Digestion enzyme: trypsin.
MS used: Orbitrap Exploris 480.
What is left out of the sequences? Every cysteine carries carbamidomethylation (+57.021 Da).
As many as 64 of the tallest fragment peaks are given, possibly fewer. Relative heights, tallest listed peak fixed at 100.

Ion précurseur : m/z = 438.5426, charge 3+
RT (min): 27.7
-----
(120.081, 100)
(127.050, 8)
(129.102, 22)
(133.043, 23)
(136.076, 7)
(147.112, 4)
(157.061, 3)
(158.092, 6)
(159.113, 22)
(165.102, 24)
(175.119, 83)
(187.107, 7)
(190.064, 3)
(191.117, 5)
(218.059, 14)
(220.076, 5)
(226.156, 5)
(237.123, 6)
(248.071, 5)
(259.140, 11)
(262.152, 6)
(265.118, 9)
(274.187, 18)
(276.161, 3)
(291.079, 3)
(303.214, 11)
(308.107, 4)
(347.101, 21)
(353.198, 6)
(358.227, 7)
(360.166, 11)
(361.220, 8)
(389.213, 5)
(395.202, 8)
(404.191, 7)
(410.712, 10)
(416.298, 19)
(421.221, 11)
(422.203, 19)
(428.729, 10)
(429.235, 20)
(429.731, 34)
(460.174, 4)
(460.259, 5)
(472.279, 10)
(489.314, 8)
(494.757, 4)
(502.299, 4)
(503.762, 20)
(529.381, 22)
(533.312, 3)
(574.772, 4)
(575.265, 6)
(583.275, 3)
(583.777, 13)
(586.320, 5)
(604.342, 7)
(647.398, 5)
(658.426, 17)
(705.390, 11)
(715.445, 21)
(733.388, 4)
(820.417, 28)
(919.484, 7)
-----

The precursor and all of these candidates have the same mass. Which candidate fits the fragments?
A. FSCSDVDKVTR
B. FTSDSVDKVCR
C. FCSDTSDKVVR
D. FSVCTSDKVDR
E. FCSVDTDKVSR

E, i.e. FCSVDTDKVSR.

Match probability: 0.99
Explained peaks: 120.081 = imm(F), 133.043 = imm(C(cam)), 158.092 = y1-NH3, 159.113 = internal SV-CO, 175.119 = y1, 187.107 = internal SV, 220.076 = internal CS-CO, 248.071 = internal CS, 262.152 = y2, 308.107 = b2, 353.198 = y6++, 361.220 = y3, 410.712 = y7++, 489.314 = y4, 494.757 = y9-H2O++, 503.762 = y9++, 574.772 = y10-H2O++, 575.265 = y10-NH3++, 583.777 = y10++, 604.342 = y5, 705.390 = y6, 820.417 = y7, 919.484 = y8